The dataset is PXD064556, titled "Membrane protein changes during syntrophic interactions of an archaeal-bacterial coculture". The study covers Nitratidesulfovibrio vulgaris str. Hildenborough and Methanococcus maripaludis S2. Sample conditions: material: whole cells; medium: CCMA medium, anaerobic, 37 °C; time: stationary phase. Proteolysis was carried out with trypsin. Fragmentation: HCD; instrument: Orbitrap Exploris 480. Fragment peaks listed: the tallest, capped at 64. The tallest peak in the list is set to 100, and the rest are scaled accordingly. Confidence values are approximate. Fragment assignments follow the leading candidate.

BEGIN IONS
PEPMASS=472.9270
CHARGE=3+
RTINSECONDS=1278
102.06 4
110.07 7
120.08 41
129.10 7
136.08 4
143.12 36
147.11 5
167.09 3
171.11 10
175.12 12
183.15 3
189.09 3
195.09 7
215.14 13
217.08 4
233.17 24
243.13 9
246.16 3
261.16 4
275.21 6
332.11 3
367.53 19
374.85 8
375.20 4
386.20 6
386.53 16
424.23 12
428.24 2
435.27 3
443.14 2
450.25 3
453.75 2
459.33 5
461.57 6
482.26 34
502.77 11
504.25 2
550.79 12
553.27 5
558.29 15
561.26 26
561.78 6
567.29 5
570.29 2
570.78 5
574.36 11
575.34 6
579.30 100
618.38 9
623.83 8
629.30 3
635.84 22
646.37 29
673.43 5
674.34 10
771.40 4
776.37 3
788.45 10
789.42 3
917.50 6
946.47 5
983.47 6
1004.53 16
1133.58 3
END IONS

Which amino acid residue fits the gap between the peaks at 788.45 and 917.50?
Difference 129.05, in line with glutamate (E) (residue mass 129.04).

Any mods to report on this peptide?
No, none.

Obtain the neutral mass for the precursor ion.
Neutral mass = 3 × (m/z − 1.00728) = 1415.759 Da.

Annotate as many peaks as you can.
y1 +K	147.11
y2 +K	275.21
y4 +AI	459.33
y5 +D	574.36
y6 +V	673.43
y7 +D	788.45
y8 +E	917.50
y9 +S	1004.53
y9^2+	502.77
y10 +E	1133.58
y10^2+	567.29
y11^2+ +L	623.83
b2 +GL	171.11
b12^2+	635.84
y1-H2O	129.10
y8-H2O^2+	450.25
y10-H2O^2+	558.29
b5-H2O	482.26
a2	143.12
internal SED	332.11
imm(E)	102.06

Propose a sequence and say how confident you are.
  GLLESEDVDAIKK, probability 99%

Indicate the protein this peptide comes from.
Chaperone protein DnaK (dnaK, Q72DW8, Nitratidesulfovibrio vulgaris), residues 569 to 581.

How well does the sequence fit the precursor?
Against the calculated m/z of 472.9242, the error is +5.9 ppm.

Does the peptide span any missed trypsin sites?
1, namely after K12.

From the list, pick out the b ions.
b2 and b12.